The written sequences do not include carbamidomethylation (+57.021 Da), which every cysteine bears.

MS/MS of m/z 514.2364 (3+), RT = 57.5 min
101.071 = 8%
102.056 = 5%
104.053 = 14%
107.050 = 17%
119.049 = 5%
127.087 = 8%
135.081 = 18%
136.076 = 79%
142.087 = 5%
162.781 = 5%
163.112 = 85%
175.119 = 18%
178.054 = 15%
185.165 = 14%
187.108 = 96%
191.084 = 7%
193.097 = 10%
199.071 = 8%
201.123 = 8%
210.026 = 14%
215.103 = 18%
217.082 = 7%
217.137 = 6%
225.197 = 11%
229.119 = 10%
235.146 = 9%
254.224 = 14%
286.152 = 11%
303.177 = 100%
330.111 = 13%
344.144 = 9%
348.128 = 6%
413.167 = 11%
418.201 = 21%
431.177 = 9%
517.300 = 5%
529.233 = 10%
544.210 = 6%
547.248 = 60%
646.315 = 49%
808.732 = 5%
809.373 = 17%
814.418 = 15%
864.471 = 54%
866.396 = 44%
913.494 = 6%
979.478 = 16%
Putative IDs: {"DVESMLGYVEDQR": "high, 99%"}
Modifications: none
Monoisotopic mass: 1539.6875 Da
Precursor error: -0.1 ppm
Share of listed intensity explained: 65%
Bond coverage: 11 of 12
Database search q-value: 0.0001
Ions assigned: Q immonium at 101.071, E immonium at 102.056, M immonium at 104.053, Y immonium at 136.076, y1 at 175.119, a2 at 187.108, int(ES-H2O) at 199.071, int(VE-CO) at 201.123, b2 at 215.103, int(ES) at 217.082, int(VE) at 229.119, y2-NH3 at 286.152, y2 at 303.177, b3 at 344.144, b4-H2O at 413.167, y3 at 418.201, b4 at 431.177, y4-H2O at 529.233, b5-H2O at 544.210, y4 at 547.248, y5 at 646.315, y6 at 809.373, y7 at 866.396, y8 at 979.478

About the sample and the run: Enzyme used for proteolysis: trypsin. The mass spectrometer used was Q Exactive, with HCD as the fragmentation method.